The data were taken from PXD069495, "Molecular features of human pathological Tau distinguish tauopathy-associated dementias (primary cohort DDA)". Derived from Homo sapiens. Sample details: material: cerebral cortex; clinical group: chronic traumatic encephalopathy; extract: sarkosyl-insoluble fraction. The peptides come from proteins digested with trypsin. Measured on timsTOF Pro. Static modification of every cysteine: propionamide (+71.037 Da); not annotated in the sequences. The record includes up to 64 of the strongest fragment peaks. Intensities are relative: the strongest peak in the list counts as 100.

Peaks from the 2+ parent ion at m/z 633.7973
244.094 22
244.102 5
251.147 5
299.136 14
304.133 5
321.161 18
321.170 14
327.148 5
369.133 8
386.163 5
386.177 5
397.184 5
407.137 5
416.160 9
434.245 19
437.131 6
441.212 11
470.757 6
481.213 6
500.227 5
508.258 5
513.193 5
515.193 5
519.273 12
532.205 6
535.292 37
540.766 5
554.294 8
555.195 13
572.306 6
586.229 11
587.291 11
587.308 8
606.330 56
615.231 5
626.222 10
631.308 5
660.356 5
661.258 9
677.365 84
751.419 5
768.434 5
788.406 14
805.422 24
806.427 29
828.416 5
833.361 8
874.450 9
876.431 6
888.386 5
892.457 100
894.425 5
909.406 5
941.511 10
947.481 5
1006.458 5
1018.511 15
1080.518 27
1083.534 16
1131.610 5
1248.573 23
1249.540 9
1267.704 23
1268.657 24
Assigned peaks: y2 +CK (321.161); y3 +I (434.245); y4 +T (535.292); y5 +A (606.330); y6 +A (677.365); y7 +Q (805.422); y8 +S (892.457); y10 +GM (1080.518); y10^2+ (540.766); b3 +GEG (244.094); b7 (661.258); b9 +AT (833.361); y2-17 (304.133); y7-17 (788.406); y8-18 (874.450); y9-17 (1006.458)
Candidates, best first:
  GEGMSQAATICK	very strong
Molecular formula: C50H87N15O19S2 | Calculated monoisotopic mass: 1265.5744 Da | Cleavages seen: 9 of 11 | Species: Homo sapiens | Observed mass: 1265.580 Da